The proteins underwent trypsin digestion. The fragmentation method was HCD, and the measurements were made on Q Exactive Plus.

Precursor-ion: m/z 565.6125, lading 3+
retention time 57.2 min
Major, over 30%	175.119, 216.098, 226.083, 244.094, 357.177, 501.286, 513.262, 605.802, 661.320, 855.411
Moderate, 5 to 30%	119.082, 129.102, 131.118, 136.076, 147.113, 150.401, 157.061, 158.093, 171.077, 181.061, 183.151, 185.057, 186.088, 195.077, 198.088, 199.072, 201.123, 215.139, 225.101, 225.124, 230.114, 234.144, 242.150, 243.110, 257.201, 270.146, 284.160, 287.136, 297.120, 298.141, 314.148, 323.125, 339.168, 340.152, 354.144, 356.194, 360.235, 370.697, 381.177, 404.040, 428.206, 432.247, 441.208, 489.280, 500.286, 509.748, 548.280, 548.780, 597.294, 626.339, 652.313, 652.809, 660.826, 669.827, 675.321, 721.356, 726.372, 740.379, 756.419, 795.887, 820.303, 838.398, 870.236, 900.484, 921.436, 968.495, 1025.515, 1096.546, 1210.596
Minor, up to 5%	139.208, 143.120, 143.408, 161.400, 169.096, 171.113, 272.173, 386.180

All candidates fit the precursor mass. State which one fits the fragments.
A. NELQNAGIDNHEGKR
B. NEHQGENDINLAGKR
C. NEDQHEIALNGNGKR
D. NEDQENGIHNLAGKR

Answer: A
Matched ions (b and y): 19 for A, 4 for B, 4 for C and 4 for D.

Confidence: secure
Peaks accounted for: [(158.093, "y1-NH3"), (171.113, "int. GI"), (175.119, "y1"), (186.088, "int. NA"), (216.098, "a2"), (226.083, "b2-H2O"), (242.150, "int. LQ"), (243.110, "int. QN"), (244.094, "b2"), (314.148, "int. QNA"), (339.168, "b3-H2O"), (340.152, "b3-NH3"), (356.194, "int. LQN"), (357.177, "b3"), (360.235, "y3"), (370.697, "y6^2+"), (428.206, "y7^2+"), (489.280, "y4"), (513.262, "y9^2+"), (548.780, "y10^2+"), (597.294, "y11-NH3^2+"), (605.802, "y11^2+"), (626.339, "y5"), (652.313, "b6-H2O"), (660.826, "y12-H2O^2+"), (661.320, "y12-NH3^2+"), (669.827, "y12^2+"), (726.372, "y13^2+"), (740.379, "y6"), (855.411, "y7"), (968.495, "y8"), (1025.515, "y9"), (1096.546, "y10"), (1210.596, "y11")]